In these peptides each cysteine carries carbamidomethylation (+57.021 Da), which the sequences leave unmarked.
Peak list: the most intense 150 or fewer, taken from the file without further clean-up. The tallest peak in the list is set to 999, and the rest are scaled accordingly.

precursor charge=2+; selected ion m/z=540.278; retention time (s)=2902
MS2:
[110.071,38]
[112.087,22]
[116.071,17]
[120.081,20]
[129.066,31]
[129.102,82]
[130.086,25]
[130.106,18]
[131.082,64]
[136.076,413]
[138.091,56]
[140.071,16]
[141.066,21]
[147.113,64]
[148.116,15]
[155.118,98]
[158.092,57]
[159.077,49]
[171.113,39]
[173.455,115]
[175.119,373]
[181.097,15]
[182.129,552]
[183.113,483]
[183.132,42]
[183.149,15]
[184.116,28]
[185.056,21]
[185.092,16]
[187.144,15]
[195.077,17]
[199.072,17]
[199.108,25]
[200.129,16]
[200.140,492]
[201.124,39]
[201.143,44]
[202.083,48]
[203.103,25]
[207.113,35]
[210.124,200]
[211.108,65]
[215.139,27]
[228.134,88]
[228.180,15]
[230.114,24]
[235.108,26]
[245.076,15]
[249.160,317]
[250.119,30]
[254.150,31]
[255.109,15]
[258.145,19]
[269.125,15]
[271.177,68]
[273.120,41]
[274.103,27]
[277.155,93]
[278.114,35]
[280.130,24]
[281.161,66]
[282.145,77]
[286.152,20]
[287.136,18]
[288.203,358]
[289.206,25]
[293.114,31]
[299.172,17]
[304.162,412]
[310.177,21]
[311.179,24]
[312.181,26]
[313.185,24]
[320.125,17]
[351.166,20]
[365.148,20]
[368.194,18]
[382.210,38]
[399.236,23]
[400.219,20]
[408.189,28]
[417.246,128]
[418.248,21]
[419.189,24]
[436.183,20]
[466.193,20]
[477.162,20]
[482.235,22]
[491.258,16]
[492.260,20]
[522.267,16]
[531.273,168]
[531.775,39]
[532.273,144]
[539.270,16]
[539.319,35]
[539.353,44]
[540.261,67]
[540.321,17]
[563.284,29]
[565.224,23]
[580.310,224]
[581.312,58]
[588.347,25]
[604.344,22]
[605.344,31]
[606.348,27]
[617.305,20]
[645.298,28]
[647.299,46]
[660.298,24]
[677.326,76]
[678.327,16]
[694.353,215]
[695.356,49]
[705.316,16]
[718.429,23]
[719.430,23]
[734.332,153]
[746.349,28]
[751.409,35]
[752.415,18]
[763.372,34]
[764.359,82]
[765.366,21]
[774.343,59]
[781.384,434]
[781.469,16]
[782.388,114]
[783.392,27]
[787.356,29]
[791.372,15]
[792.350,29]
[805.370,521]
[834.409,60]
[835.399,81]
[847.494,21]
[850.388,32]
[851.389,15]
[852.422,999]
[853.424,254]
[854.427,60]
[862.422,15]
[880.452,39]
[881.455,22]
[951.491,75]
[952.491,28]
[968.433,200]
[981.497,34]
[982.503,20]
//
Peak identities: 175.119 [y1], 288.203 [y2], 417.246 [y3], 580.310 [y4], 694.353 [y5], 781.384 [y6], 852.422 [y7], 951.491 [y8], 228.134 [b2], 299.172 [b3], 792.350 [b7], 158.092 [y1-NH3], 399.236 [y3-H2O], 400.219 [y3-NH3], 563.284 [y4-NH3], 677.326 [y5-NH3], 763.372 [y6-H2O], 764.359 [y6-NH3], 834.409 [y7-H2O], 835.399 [y7-NH3], 210.124 [b2-H2O], 211.108 [b2-NH3], 281.161 [b3-H2O], 282.145 [b3-NH3], 368.194 [b4-H2O], 482.235 [b5-H2O], 645.298 [b6-H2O], 774.343 [b7-H2O], 200.140 [a2], 271.177 [a3], 531.273 [precursor-H2O^2], 131.082 [internal AS-CO], 141.066 [internal AS-H2O], 159.077 [internal AS], 171.113 [internal VA], 202.083 [internal SN], 250.119 [internal NY-CO], 255.109 [internal ASN-H2O], 258.145 [internal VAS], 273.120 [internal ASN], 278.114 [internal NY], 293.114 [internal YE], 365.148 [internal SNY], 436.183 [internal ASNY], 112.087 [R-NH3 immonium], 136.076 [Y immonium], 201.143 [a2 13C], 289.206 [y2 13C], 418.248 [y3 13C], 531.775 [precursor-H2O^2 13C], 581.312 [y4 13C], 678.327 [y5-NH3 13C], 695.356 [y5 13C], 765.366 [y6-NH3 13C], 782.388 [y6 13C], 783.392 [y6 13C2], 853.424 [y7 13C], 854.427 [y7 13C2], 952.491 [y8 13C]
Best candidate: QVASNYELR
ID confidence: 0.99
Could also be: n/a
Formula: C46H74N14O16 | Calculated mass: 1078.5407 Da | Intensity explained: 55% | Backbone bonds with an ion: 8 of 8 | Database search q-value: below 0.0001 | Organism: Fusobacterium nucleatum | Residues the ladder does not order: none
Probably co-isolated: IYASDIDER [z=2] - 277.155 [b2], 304.162 [y2], 419.189 [y3], 532.273 [y4], 647.299 [y5], 734.332 [y6], 805.370 [y7], 968.433 [y8]

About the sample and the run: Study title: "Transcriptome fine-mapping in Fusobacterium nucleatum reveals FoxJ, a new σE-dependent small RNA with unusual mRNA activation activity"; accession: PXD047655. The sample was taken from Fusobacterium nucleatum subsp. nucleatum ATCC 23726. Sample conditions: strain: ATCC 23726; material: cells; genome: NZ_CP028109.1. Digested with trypsin. Note that the data were acquired on Orbitrap Fusion with HCD fragmentation.